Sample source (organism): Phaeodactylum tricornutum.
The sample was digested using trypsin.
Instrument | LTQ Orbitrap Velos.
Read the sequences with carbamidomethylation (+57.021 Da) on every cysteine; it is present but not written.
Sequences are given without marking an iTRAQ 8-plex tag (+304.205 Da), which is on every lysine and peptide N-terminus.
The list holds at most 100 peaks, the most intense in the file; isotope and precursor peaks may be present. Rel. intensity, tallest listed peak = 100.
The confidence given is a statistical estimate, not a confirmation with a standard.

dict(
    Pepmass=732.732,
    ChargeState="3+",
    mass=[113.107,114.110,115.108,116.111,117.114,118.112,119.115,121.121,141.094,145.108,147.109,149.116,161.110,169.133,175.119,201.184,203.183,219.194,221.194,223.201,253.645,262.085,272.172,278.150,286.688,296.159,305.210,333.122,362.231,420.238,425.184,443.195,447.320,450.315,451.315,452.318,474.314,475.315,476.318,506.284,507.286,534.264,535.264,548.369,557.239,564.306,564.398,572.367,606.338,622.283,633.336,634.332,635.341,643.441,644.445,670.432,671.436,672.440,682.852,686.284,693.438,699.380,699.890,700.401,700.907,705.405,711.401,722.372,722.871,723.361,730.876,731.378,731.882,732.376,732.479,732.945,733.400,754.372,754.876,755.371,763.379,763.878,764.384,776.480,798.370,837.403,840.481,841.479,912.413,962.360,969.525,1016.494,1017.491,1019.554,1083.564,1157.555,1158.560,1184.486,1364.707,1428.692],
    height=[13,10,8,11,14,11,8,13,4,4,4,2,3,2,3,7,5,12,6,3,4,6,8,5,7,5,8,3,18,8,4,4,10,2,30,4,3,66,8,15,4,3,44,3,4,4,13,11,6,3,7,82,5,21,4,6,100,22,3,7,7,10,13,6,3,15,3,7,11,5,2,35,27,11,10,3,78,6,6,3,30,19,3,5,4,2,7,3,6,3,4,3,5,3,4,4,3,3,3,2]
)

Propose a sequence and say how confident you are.
GIPVPPTM(ox)NEM(ox)EIK (confidence 0.99)

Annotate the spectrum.
m/z 451.32: y1 +K
m/z 564.40: y2 +I
m/z 693.44: y3 +E
m/z 840.48: y4 +M(ox)
m/z 969.53: y5 +E
m/z 1083.56: y6 +N
m/z 1428.69: y9 +PTM(ox)
m/z 763.38: y10^2 +P
m/z 362.23: b1 +G
m/z 475.32: b2 +I
m/z 572.37: b3 +P
m/z 671.44: b4 +V
m/z 776.48: y4-CH4SO
m/z 731.38: y10-CH4SO^2
m/z 754.37: y10-H2O^2
m/z 447.32: a2
m/z 643.44: a4
m/z 711.40: parent-CH4SO^3
m/z 278.15: internal PPT-H2O
m/z 296.16: internal PPT
m/z 443.20: internal PPTM(ox)
m/z 557.24: internal PPTM(ox)N
m/z 305.21: tag ion
m/z 113.11: reporter
m/z 114.11: reporter
m/z 115.11: reporter
m/z 116.11: reporter
m/z 117.11: reporter
m/z 118.11: reporter
m/z 119.12: reporter
m/z 121.12: reporter
m/z 452.32: y1 13C
m/z 476.32: b2 13C
m/z 644.45: a4 13C
m/z 672.44: b4 13C
m/z 731.88: y10-CH4SO^2 13C
m/z 754.88: y10-H2O^2 13C
m/z 755.37: y10-H2O^2 13C2
m/z 763.88: y10^2 13C
m/z 764.38: y10^2 13C2
m/z 841.48: y4 13C

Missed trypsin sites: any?
Missed cleavages: none.

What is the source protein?
RRM domain-containing protein (PTTT1_LOCUS4302, A0A8J9X176), residues 69 to 82.